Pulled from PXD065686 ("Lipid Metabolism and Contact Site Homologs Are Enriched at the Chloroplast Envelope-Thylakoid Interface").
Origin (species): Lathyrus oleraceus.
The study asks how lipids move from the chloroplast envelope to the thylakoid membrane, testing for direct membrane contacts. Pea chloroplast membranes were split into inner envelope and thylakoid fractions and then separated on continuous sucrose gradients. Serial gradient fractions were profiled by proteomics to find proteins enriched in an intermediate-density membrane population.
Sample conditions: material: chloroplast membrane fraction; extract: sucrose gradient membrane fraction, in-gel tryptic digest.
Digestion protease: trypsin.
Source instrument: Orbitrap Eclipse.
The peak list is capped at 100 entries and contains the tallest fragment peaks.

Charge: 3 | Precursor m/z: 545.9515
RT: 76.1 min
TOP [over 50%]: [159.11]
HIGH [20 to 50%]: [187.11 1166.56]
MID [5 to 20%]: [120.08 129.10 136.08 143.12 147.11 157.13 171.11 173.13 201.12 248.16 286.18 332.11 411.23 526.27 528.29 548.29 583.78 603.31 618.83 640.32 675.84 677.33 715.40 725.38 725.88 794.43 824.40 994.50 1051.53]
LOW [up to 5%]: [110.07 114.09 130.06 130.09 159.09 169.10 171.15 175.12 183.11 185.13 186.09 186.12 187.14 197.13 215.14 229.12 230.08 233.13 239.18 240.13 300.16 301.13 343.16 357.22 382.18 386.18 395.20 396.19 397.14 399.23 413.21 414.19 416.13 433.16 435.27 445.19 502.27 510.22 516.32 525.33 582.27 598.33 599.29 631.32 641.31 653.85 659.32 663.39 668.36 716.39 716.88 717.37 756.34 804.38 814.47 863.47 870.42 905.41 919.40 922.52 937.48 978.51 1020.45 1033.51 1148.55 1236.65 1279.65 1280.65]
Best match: SVVALDGGLFEHYTK (confidence 99%)
Modified residues: none
Formula: C75H114N18O23
Calculated monoisotopic mass: 1634.8304 Da
Bonds covered: 13 of 14
Protein: Phosphotransferase (KIW84_070475, A0A9D4VGX1)
Organism: Pisum sativum
Stretches of unproven order: S1-V2
Ion assignments: [(159.11, "a2+"), (1166.56, "y10+"), (187.11, "b2+"), (824.40, "y6+"), (1051.53, "y9+"), (157.13, "internal AL-CO"), (171.11, "internal VA"), (143.12, "internal VA-CO"), (129.10, "y1-H2O+"), (583.78, "y10++"), (548.29, "y4+"), (640.32, "y11++"), (725.88, "y13++ iso1"), (725.38, "y13++"), (120.08, "imm F"), (526.27, "y9++"), (675.84, "y12++"), (677.33, "y5+"), (201.12, "internal LD-CO"), (411.23, "y3+"), (147.11, "y1+"), (286.18, "b3+"), (994.50, "y8+"), (248.16, "y2+"), (136.08, "imm Y"), (229.12, "internal LD"), (1280.65, "y11+ iso1"), (1279.65, "y11+"), (130.09, "y1-NH3+"), (937.48, "y7+"), (230.08, "internal DGG"), (110.07, "imm H"), (185.13, "internal AL"), (343.16, "internal LDGG"), (300.16, "internal ALD"), (631.32, "y11-H2O++"), (169.10, "b2-H2O+"), (1148.55, "y10-H2O+"), (659.32, "y5-H2O+"), (1033.51, "y9-H2O+"), (357.22, "b4+"), (399.23, "internal VALD")]